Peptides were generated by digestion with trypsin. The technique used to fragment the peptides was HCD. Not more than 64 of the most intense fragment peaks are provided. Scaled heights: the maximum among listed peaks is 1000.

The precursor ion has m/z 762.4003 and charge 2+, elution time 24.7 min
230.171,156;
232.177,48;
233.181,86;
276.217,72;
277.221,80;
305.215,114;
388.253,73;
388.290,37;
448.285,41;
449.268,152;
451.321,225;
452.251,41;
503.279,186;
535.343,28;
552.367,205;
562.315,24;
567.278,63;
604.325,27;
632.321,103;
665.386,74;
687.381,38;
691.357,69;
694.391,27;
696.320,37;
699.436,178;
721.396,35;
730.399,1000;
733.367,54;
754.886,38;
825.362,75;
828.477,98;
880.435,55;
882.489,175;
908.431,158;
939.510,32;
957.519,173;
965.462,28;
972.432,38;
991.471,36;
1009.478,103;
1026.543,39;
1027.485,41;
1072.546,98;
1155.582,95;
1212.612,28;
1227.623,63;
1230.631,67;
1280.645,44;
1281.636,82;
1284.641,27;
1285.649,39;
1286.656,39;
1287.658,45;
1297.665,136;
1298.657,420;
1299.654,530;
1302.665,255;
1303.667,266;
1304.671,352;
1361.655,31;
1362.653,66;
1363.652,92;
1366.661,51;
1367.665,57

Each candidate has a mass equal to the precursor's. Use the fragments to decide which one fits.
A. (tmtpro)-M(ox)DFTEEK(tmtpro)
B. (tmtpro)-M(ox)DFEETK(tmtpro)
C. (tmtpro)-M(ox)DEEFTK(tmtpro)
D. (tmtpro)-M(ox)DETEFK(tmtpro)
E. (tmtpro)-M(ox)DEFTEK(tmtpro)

(tmtpro)-M(ox)DEEFTK(tmtpro), choice C. Match counts for b and y ions: 5 for A, 7 for B, 11 for C, 7 for D and 7 for E.

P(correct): 99%
Ion assignments: 305.215 is cleaved tag, 451.321 is y(1), 452.251 is b(1), 503.279 is b(2)-CH4SO, 535.343 is y(2)-NH3, 552.367 is y(2), 567.278 is b(2), 632.321 is b(3)-CH4SO, 696.320 is b(3), 699.436 is y(3), 730.399 is p-CH4SO++, 825.362 is b(4), 828.477 is y(4), 908.431 is b(5)-CH4SO, 939.510 is y(5)-H2O, 957.519 is y(5), 972.432 is b(5), 1009.478 is b(6)-CH4SO, 1072.546 is y(6)